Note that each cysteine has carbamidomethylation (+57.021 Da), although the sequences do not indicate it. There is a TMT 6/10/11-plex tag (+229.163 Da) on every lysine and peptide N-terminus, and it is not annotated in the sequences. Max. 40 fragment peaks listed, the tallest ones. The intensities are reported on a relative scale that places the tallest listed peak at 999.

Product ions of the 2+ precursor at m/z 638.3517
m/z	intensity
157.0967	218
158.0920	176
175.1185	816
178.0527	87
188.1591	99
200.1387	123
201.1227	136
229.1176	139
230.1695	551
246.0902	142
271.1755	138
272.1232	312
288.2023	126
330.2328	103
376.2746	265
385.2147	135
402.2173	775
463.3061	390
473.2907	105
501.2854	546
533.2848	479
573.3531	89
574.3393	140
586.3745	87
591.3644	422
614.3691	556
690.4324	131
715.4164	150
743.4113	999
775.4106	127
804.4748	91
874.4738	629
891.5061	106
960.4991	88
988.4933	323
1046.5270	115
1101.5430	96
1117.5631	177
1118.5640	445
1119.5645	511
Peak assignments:
- 175.1185: y1 +R
- 288.2023: y2 +I
- 533.2848: y4 +MN
- 775.4106: y6 +LE
- 874.4738: y7 +V
- 402.2173: b2 +GD
- 501.2854: b3 +V
- 614.3691: b4 +L
- 743.4113: b5 +E
- 988.4933: b7 +MN
- 158.0920: y1-NH3
- 271.1755: y2-NH3
- 385.2147: y3-NH3
- 473.2907: a3
- 586.3745: a4
- 715.4164: a5
- 960.4991: a7
- 246.0902: internal MN
- 230.1695: intact tag
Suggested sequence: GDVLEMNIR
How sure: confident
Modifications: only the fixed ones; Calculated monoisotopic mass: 1274.6856 Da; Precursor mass error: +2.6 ppm; Intensity explained: 62%; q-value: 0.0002; Neutral mass: 1274.689 Da; Order not fixed by the main ion series: G1-D2, M6-N7

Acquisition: The enzyme used for digestion was trypsin.